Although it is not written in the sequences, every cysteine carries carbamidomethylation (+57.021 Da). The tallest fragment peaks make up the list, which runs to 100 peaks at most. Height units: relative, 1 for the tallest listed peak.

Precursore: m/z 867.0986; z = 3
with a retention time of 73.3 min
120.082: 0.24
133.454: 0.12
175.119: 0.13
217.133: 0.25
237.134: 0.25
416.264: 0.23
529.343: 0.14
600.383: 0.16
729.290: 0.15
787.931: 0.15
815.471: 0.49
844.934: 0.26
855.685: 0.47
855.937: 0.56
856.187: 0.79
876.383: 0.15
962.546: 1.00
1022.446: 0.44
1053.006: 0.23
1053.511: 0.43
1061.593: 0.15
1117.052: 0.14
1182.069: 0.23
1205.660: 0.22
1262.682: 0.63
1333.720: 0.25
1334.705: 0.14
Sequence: ETTGGETAFQPFAGGSVFNTAIALGR
Estimated confidence: 0.90
Other possibilities: none close
Matched intensity: 55%; Backbone bonds with an ion: 11 of 25; Species: Brucella abortus; Residues the ladder does not order: E1-Q10, P11-F12, G15-S16, N19-T20, A23-G25
Matched peaks:
immonium F 120.08
y(1) 175.12
y(4) 416.26
y(5) 529.34
y(6) 600.38
b(8)-H2O 729.29
y(8) 815.47
y(17)-NH3^2+ 844.93
b(9)-H2O 876.38
y(9) 962.55
b(10) 1022.45
y(10) 1061.59
y(12) 1205.66
y(13) 1262.68
y(14) 1333.72

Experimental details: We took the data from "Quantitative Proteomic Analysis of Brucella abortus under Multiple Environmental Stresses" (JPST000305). Derived from Brucella abortus. Conditions of this sample: strain: 104-M; material: cells. Peptides were produced with trypsin as the protease. Data were collected on Q Exactive.